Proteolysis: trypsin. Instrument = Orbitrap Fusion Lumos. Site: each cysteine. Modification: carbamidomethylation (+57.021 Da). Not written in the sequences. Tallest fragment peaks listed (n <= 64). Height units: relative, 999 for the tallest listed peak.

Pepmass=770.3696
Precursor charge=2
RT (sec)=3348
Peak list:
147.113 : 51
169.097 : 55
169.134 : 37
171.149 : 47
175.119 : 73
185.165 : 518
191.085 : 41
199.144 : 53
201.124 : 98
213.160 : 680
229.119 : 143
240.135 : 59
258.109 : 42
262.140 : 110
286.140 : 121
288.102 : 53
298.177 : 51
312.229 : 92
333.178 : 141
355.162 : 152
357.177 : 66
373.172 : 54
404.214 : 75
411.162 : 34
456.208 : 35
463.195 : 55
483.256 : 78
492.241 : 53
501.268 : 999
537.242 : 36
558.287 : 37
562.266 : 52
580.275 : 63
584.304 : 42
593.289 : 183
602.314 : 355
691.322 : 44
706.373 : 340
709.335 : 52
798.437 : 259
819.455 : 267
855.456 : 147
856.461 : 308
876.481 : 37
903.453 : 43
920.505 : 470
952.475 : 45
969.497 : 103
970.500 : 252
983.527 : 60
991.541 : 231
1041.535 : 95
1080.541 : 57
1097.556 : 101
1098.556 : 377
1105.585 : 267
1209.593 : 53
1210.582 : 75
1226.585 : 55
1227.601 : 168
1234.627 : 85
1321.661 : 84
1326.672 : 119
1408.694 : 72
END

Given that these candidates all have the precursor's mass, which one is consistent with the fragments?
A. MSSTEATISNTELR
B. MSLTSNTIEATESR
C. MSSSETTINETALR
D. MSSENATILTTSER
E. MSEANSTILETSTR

Pick D, MSSENATILTTSER. Matched b and y fragment ions: 4 for A, 4 for B, 4 for C, 11 for D and 7 for E.

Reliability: almost certain
Peak assignments: 175.119 = y1, 492.241 = y4, 593.289 = y5, 706.373 = y6, 819.455 = y7, 920.505 = y8, 991.541 = y9, 1105.585 = y10, 1234.627 = y11, 1321.661 = y12, 1408.694 = y13, 288.102 = b3-H2O, 191.085 = a2
Apparently also in the isolation window: IVVEGANGPVTPAADK/2 at m/z 769.41, with 147.113 = y1, 213.160 = b2, 262.140 = y2, 312.229 = b3, 333.178 = y3, 404.214 = y4, 501.268 = y5, 602.314 = y6, 798.437 = y8, 855.456 = y9, 969.497 = y10, 1097.556 = y12